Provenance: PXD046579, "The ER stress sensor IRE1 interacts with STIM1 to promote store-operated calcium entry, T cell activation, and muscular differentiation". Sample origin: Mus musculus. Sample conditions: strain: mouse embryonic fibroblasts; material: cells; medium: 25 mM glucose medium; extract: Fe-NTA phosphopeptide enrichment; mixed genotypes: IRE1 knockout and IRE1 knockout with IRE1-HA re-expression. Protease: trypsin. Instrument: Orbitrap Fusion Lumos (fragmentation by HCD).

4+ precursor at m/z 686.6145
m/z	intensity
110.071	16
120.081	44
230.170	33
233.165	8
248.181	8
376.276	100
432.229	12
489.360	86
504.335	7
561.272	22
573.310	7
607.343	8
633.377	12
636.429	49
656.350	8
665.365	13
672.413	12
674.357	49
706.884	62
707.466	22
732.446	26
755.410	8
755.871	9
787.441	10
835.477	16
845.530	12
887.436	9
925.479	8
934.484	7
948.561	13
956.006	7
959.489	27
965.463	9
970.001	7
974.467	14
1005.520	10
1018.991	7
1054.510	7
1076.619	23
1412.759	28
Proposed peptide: (+229.16)-SDELLGDLTRT(+79.97)PPSSSAAFLK(+229.16), high, 95%
Mods: a TMT 6/10/11-plex tag on the N-terminus, phosphorylation on T11 and a TMT 6/10/11-plex tag on K21
Elemental formula: C112[13C]8H198N27[15N]2O41P
Calculated mass: 2742.4247 Da
Precursor error: +1.5 ppm
Explained intensity: 77%
Bond coverage: 11 of 20
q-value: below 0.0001
Protein match: Pleckstrin homology-like domain family B member 2 (Phldb2, Q8K1N2)
Location: 536-556
Protein's organism: Mus musculus
Measured neutral mass: 2742.429 Da
Marked peaks: Imm-F (120.081), tag ion (230.170), y1 (376.276), b2 (432.229), y2 (489.360), b3 (561.272), y3 (636.429), b4-H2O (656.350), b10++ (665.365), b4 (674.357), b11-H3PO4++ (706.884), y4 (707.466), b12-H3PO4++ (755.410), b11++ (755.871), b5 (787.441), b14-H2O++ (887.436), b16-H3PO4++ (934.484), b7 (959.489), b17-H3PO4++ (970.001), b16-H2O++ (974.467), b18-H3PO4++ (1005.520), b17++ (1018.991), b18++ (1054.510), b11-H3PO4 (1412.759)